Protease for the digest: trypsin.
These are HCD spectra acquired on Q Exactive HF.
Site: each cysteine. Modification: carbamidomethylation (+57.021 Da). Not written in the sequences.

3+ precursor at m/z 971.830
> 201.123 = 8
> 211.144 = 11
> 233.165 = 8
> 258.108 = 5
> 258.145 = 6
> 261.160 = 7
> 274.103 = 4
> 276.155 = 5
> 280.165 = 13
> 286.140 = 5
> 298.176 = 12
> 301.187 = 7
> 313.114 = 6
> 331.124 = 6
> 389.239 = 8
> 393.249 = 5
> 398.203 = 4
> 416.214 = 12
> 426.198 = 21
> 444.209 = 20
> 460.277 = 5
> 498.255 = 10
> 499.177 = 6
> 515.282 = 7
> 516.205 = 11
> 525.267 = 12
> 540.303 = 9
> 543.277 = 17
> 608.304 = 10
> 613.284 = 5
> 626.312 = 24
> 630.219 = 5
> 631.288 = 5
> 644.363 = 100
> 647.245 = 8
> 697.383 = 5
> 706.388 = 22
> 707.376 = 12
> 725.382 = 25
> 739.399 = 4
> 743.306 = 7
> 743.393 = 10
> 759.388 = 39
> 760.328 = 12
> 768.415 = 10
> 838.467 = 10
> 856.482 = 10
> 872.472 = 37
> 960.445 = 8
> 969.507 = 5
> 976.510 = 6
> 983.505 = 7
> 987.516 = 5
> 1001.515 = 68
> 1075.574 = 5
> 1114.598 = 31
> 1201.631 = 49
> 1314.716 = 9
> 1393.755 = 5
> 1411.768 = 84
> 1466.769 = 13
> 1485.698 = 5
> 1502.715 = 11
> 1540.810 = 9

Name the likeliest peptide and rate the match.
SADGLVTVLMSGNQEPLSIEIDPSALEK
Assignment confidence: 99%

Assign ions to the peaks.
276.155 is y2, 389.239 is y3, 460.277 is y4, 644.363 is y6, 759.388 is y7, 872.472 is y8, 1001.515 is y9, 1114.598 is y10, 1201.631 is y11, 1314.716 is y12, 1411.768 is y13, 706.388 is y13²⁺, 1540.810 is y14, 274.103 is b3, 331.124 is b4, 444.209 is b5, 543.277 is b6, 743.393 is b8, 856.482 is b9, 987.516 is b10, 1502.715 is b15, 258.145 is y2-H2O, 983.505 is y9-H2O, 1393.755 is y13-H2O, 697.383 is y13-H2O²⁺, 313.114 is b4-H2O, 426.198 is b5-H2O, 525.267 is b6-H2O, 626.312 is b7-H2O, 725.382 is b8-H2O, 838.467 is b9-H2O, 969.507 is b10-H2O, 1485.698 is b15-NH3, 416.214 is a5, 515.282 is a6, 201.123 is internal VT, 211.144 is internal PL, 258.108 is internal QE, 280.165 is internal PLS-H2O, 286.140 is internal DGL, 298.176 is internal PLS, 498.255 is internal PSALE, 540.303 is internal PLSIE

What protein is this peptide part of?
Nucleoid-associated protein slr1847 (slr1847, P73057), residues 47 to 74.

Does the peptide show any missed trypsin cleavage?
Count: 0.